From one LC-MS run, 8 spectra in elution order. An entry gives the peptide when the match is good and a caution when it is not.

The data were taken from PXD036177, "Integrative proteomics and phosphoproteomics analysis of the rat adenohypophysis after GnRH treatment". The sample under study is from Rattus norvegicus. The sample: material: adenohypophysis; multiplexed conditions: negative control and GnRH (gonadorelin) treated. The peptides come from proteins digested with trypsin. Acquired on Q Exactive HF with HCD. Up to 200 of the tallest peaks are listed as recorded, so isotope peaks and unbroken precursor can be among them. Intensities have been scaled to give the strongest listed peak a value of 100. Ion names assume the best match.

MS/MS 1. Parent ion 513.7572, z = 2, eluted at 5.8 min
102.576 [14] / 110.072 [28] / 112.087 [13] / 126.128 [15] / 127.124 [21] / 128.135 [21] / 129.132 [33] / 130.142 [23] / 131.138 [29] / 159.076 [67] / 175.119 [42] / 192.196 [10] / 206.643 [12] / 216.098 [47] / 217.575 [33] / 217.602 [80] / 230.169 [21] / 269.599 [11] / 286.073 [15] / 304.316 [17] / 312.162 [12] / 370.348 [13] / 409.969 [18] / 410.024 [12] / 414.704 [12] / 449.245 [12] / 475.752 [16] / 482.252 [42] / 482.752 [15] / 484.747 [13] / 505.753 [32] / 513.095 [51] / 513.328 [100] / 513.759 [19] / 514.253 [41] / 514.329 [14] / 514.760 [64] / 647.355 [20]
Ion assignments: none
Best candidate: unassigned

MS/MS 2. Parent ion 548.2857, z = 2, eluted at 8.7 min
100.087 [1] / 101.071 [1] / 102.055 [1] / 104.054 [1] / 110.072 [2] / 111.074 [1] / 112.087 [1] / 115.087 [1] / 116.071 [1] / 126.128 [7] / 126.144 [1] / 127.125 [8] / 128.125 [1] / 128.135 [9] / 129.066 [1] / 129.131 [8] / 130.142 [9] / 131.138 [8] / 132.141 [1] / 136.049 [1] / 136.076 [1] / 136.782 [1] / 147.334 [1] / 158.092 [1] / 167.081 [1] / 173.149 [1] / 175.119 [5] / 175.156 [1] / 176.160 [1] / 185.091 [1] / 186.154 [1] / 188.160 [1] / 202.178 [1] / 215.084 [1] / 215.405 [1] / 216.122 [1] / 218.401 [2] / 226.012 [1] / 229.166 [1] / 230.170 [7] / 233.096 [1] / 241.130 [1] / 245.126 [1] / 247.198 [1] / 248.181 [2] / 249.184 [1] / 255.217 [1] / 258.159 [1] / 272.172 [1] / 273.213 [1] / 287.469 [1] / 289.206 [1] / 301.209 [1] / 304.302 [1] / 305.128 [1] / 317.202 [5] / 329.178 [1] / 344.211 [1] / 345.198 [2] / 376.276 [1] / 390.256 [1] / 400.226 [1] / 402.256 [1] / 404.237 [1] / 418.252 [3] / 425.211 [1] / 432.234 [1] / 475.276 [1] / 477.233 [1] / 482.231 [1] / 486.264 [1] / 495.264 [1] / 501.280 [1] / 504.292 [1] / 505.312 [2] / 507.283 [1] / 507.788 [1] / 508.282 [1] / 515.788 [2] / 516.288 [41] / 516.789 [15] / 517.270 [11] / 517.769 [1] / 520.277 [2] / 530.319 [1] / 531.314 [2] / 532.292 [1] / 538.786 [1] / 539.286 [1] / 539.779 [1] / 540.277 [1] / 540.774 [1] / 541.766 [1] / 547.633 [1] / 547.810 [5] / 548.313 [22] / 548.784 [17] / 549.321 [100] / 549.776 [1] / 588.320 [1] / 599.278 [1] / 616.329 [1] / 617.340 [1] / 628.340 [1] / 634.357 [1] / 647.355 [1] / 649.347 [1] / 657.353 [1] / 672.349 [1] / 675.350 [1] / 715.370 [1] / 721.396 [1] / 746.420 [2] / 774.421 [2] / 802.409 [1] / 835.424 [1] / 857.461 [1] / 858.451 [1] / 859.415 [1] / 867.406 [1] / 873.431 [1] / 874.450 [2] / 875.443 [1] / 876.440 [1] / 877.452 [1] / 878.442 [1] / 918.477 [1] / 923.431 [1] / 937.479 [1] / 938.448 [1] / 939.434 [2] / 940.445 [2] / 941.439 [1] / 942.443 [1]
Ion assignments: y1 +R at 175.119; b1 +[TMT6plex]-S at 317.202; b2 +S at 404.237; b4 +PS at 588.320; b5 +S at 675.350; b6 +V at 774.421; y1-NH3 at 158.092; y2-NH3 at 305.128; y6-CH4SO at 628.340; y7-CH4SO at 715.370; b7-CH4SO at 857.461; a1 at 289.206; a5 at 647.355; a6 at 746.420; p-CH4SO^2+ at 516.288; p-NH3^2+ at 539.779; imm. M at 104.054; imm. R-NH3 at 112.087; intact tag at 230.170; reporter at 126.128; reporter at 127.125; reporter at 128.125; reporter at 128.135; reporter at 129.131; reporter at 130.142; reporter at 131.138; reporter M+1 at 132.141; p-CH4SO^2+ M+1 at 516.789; p-NH3^2+ M+1 at 540.277; p-NH3^2+ M+2 at 540.774
Best candidate: [TMT6plex]-SSPSSVM[Oxidation]R
Estimated probability: 0.90
Could also be: none
Precursor error: -2.2 ppm; Explained intensity: 38%; Cleavages seen: 6 of 7

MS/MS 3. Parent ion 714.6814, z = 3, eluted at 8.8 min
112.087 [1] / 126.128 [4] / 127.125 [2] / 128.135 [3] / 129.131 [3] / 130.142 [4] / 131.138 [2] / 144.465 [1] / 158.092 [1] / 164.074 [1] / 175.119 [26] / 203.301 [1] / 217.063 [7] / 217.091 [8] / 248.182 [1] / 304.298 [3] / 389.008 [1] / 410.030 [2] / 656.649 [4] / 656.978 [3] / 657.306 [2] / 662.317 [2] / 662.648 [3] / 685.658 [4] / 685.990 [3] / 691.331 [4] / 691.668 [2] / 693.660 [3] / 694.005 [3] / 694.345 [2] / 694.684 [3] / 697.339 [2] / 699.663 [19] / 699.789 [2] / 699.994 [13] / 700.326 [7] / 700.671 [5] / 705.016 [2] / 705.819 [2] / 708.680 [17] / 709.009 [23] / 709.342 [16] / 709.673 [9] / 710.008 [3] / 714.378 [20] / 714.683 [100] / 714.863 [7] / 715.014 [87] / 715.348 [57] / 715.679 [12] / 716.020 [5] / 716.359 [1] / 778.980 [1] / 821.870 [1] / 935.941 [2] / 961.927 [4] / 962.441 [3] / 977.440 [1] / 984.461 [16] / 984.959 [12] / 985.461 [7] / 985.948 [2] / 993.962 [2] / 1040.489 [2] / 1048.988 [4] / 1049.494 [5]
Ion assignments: none
Best candidate: none found

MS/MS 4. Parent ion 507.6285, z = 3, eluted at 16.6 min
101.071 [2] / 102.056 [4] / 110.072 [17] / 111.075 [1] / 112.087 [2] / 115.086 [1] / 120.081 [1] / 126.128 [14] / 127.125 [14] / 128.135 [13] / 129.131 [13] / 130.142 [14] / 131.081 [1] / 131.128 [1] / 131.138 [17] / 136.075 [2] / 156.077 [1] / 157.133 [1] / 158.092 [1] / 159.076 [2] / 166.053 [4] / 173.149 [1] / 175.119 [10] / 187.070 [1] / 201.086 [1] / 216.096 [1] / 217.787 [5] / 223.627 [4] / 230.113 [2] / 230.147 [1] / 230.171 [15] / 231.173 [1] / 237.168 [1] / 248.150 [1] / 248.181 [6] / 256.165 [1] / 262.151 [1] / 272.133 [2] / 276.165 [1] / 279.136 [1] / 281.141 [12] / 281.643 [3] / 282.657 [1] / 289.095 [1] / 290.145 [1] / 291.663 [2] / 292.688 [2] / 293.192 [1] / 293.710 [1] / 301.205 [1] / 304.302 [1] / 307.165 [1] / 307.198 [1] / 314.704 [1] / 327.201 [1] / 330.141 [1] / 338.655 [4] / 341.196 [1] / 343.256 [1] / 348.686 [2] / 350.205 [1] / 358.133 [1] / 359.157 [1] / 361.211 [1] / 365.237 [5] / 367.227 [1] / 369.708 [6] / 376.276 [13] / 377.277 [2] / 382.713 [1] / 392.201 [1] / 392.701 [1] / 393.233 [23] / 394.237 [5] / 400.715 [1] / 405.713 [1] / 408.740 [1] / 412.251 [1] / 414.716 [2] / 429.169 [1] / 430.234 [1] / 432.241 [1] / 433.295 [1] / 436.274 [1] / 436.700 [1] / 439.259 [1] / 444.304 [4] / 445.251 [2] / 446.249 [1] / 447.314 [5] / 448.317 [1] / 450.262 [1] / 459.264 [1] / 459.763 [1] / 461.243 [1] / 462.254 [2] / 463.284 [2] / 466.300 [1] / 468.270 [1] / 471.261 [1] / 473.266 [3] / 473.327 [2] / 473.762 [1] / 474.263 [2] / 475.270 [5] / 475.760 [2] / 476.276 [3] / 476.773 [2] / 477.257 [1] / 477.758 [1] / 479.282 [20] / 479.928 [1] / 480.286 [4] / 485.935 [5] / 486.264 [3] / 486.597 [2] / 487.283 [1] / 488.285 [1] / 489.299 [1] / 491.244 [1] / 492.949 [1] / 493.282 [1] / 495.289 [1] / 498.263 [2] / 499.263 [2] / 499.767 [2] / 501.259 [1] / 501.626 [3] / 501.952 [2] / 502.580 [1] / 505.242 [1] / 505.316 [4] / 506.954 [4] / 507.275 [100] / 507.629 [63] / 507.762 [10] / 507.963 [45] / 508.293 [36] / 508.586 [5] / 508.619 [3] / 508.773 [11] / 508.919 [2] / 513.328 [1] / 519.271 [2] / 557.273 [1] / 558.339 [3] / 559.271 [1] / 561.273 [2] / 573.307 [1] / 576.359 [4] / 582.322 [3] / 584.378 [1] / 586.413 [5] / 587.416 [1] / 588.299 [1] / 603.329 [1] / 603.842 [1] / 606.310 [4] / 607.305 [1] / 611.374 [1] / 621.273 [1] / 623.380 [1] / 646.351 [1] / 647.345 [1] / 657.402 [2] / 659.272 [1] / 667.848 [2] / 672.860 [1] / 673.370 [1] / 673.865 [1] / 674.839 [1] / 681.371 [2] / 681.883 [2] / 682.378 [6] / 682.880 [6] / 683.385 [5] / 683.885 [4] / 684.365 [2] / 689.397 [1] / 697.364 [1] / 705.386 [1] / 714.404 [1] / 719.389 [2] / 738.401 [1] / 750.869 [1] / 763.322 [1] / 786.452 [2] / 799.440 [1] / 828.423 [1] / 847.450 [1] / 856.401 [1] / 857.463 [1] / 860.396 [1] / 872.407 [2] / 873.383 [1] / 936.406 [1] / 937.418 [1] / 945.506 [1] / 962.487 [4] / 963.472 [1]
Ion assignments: none
Best candidate: none found

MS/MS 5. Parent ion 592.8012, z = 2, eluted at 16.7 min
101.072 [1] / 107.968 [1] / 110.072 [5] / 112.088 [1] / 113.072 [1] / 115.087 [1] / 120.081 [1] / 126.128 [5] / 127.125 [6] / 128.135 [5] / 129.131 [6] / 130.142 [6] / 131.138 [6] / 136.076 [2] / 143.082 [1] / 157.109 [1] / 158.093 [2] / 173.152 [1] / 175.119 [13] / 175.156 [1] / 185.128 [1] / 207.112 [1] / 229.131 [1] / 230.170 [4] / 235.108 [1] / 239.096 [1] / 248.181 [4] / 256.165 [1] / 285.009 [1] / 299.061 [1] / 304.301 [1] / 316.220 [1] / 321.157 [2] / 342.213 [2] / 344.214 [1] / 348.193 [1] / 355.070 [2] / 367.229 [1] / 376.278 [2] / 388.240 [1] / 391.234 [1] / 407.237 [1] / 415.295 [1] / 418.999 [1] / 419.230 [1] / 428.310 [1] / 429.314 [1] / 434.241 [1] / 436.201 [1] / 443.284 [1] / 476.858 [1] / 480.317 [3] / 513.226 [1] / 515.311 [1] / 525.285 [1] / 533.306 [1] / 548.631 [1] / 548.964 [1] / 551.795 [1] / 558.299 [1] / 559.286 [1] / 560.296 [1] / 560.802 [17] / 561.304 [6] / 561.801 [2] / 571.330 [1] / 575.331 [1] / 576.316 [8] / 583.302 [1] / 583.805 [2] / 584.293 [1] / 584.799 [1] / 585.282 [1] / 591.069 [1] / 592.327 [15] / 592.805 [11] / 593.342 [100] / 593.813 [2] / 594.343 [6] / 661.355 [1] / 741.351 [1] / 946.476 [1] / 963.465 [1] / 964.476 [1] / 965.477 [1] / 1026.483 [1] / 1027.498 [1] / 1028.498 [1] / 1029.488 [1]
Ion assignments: none
Best candidate: not identified

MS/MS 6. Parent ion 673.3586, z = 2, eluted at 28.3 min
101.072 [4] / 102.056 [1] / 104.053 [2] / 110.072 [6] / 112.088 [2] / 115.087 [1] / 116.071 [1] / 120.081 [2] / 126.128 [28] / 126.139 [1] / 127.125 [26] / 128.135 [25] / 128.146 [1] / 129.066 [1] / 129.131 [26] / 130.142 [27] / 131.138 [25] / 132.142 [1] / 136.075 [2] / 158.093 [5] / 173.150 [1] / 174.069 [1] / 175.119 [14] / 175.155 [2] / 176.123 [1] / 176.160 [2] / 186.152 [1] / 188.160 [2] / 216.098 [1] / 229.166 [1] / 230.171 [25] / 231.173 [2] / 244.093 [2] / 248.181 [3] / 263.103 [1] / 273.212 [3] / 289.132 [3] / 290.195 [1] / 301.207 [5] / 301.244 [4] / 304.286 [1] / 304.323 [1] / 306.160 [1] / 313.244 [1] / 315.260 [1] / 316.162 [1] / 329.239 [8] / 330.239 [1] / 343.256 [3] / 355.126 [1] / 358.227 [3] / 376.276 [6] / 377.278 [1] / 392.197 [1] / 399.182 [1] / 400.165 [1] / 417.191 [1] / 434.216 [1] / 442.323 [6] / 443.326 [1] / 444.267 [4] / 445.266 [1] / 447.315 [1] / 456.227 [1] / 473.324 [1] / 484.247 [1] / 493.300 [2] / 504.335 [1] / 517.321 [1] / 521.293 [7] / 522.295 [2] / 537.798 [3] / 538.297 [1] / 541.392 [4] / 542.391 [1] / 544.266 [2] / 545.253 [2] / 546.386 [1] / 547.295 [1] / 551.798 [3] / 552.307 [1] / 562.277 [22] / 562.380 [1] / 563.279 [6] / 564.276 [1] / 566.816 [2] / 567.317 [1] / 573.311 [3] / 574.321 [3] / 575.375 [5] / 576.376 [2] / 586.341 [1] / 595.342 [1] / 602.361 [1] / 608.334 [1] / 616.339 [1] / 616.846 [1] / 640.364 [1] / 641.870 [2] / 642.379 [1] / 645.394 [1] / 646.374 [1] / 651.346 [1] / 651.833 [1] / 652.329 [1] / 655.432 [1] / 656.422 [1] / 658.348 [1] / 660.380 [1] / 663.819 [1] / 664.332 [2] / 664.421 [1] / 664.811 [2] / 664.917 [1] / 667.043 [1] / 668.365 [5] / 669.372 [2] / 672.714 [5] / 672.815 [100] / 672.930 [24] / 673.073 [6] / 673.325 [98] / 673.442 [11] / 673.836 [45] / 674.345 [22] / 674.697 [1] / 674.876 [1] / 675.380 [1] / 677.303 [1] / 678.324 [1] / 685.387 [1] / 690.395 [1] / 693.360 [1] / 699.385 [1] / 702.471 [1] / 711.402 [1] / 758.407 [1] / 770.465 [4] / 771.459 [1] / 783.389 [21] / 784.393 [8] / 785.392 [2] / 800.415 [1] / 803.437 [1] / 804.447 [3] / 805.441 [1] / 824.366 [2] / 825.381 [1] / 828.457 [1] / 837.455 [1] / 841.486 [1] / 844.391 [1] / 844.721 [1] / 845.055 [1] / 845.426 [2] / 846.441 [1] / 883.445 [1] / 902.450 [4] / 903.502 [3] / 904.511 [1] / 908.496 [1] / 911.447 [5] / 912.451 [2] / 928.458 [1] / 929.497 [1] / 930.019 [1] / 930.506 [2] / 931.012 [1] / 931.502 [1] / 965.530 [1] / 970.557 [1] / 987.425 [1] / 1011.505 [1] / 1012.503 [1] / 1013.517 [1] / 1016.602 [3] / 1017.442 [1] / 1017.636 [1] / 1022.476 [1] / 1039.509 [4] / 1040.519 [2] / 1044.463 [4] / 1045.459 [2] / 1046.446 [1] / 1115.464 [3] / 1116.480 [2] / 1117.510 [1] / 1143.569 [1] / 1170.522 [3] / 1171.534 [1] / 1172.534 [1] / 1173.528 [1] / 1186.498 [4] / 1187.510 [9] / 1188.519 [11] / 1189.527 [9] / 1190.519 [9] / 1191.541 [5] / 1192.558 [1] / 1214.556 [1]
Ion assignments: y1 +R at 175.119; y8 at 902.450; b1 +[TMT6plex]-V at 329.239; b2 +D at 444.267; b4 +WQ at 758.407; y1-NH3 at 158.093; y3-NH3 at 316.162; y5-NH3 at 484.247; a1 at 301.244; imm. Q at 101.072; imm. R-NH3 at 112.088; intact tag at 230.171; reporter at 126.128; reporter at 127.125; reporter at 128.135; reporter at 129.131; reporter at 130.142; reporter at 131.138; reporter M+1 at 132.142; y1 M+1 at 176.123; intact tag M+1 at 231.173; b1 M+1 at 330.239; b2 M+1 at 445.266
Best candidate: [TMT6plex]-VDWQSPAGTR
Estimated probability: 0.60
Could also be: none
Another precursor seems to contribute: [TMT6plex]-VLVNDAQK[TMT6plex] [z=2] - y1 at 376.276; b2 at 442.323; y2 at 504.335; b3 at 541.392; y3 at 575.375; b4 at 655.432; b5 at 770.465; y5 at 804.447; y7 at 1016.602

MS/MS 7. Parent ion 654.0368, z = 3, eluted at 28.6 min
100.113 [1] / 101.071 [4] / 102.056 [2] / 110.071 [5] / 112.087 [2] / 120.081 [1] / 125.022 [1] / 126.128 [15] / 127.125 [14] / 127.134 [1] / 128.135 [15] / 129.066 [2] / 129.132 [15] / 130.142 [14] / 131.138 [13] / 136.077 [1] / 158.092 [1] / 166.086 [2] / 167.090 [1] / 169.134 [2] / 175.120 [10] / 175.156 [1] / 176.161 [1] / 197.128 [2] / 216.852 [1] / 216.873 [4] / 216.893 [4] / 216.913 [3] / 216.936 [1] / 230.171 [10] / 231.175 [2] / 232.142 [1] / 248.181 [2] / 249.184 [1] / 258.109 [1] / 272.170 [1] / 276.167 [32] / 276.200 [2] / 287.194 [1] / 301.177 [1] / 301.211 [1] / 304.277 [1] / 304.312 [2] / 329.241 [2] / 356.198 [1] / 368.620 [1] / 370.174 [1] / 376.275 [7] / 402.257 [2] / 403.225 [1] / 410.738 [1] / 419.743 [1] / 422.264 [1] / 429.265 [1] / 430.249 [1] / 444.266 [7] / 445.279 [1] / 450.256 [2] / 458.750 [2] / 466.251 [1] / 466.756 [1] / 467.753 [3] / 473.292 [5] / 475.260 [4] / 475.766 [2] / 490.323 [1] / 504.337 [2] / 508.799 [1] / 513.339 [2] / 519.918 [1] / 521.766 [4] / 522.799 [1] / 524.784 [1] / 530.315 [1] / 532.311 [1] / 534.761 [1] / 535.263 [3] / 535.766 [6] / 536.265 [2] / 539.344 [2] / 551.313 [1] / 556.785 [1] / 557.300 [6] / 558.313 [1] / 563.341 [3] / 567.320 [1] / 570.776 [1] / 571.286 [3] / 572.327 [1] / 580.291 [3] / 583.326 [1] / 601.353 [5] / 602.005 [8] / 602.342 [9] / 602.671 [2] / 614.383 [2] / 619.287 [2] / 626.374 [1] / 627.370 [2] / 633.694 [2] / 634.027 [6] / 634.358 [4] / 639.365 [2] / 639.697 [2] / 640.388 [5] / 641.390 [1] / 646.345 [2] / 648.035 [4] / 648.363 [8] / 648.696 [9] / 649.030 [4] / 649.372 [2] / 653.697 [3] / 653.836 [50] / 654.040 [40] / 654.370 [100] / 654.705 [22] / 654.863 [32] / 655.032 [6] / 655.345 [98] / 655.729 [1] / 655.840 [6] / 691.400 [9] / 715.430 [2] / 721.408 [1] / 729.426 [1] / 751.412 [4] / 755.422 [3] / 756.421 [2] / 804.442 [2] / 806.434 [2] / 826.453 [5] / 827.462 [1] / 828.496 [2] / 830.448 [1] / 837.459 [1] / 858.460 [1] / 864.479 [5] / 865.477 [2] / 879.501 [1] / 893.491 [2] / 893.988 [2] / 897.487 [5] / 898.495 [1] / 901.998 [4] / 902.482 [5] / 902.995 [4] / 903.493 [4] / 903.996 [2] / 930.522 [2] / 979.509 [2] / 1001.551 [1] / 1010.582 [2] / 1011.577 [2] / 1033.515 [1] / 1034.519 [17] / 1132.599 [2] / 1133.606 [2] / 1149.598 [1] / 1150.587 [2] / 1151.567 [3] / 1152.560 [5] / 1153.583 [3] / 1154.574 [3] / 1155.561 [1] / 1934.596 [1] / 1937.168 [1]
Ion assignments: none
Best candidate: no peptide assigned

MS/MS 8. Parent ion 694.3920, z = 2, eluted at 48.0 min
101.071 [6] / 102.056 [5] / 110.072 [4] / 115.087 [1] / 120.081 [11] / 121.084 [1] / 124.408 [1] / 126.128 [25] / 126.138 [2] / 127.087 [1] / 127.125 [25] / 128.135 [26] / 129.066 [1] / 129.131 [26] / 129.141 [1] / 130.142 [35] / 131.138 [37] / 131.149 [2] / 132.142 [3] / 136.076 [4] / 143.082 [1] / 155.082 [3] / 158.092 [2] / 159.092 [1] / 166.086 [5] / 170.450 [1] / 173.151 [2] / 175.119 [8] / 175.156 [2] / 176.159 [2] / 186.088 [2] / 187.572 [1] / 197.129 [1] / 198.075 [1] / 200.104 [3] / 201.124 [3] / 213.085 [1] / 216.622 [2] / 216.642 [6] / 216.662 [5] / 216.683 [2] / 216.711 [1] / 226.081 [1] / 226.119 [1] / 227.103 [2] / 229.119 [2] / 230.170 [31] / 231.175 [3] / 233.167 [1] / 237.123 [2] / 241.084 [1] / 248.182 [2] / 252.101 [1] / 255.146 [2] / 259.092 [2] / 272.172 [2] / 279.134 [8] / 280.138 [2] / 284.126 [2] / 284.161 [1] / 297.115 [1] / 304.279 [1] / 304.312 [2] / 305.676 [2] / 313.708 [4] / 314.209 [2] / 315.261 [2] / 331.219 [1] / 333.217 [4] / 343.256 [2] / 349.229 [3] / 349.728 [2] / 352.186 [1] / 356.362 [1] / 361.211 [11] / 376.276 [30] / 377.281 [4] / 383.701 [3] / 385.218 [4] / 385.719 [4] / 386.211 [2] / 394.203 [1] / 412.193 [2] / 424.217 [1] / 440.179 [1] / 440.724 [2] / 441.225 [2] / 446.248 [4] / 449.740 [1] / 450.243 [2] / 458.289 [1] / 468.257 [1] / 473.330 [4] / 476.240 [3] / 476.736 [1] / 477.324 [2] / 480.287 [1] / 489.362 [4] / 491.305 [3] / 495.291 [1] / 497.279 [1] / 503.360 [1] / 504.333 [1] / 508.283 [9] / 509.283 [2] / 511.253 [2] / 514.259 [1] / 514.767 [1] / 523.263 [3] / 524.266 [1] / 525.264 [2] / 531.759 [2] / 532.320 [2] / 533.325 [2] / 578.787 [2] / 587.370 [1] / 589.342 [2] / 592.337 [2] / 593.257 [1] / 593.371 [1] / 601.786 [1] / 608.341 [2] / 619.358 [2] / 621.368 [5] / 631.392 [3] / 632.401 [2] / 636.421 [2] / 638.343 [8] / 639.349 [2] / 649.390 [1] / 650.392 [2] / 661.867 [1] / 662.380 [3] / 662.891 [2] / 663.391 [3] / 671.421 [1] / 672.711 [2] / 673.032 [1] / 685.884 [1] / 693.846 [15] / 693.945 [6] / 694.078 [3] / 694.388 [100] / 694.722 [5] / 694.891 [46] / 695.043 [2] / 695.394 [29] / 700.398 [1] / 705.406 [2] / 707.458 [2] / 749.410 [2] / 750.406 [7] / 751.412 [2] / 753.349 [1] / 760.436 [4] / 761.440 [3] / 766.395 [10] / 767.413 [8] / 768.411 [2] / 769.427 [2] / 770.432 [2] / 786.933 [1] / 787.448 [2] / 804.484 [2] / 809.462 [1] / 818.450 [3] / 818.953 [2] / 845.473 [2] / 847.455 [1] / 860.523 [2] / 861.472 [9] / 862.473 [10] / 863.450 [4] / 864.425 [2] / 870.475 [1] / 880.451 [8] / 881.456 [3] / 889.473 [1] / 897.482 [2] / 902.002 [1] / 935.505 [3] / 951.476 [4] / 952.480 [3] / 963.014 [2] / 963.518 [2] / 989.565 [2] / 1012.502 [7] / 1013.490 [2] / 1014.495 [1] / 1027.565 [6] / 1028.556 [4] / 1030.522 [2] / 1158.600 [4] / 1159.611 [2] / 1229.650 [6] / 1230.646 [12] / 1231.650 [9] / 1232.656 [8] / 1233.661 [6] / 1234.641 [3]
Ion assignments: y1 +K[TMT6plex] at 376.276; y2 +D at 491.305; y4 +MF at 769.427; y5^2+ +E at 449.740; y6^2+ +F at 523.263; b1 +[TMT6plex]-L at 343.256; b3 +FE at 619.358; b4 +M at 750.406; b5 +F at 897.482; b6 +D at 1012.502; y5-H2O at 880.451; y5-H2O^2+ at 440.724; y6-H2O^2+ at 514.259; a1 at 315.261; p-NH3^2+ at 685.884; p^2+ at 694.388; imm. E at 102.056; imm. F at 120.081; intact tag at 230.170; reporter at 126.128; reporter at 127.125; reporter at 128.135; reporter at 129.131; reporter at 129.141; reporter at 130.142; reporter at 131.138; reporter at 131.149; imm. F M+1 at 121.084; reporter M+1 at 132.142; intact tag M+1 at 231.175; y1 M+1 at 377.281; y5-H2O^2+ M+1 at 441.225; p^2+ M+1 at 694.891; p^2+ M+2 at 695.394; b4 M+1 at 751.412; y5-H2O M+1 at 881.456
Best candidate: [TMT6plex]-LFEMFDK[TMT6plex]
Estimated probability: 0.50
Could also be: none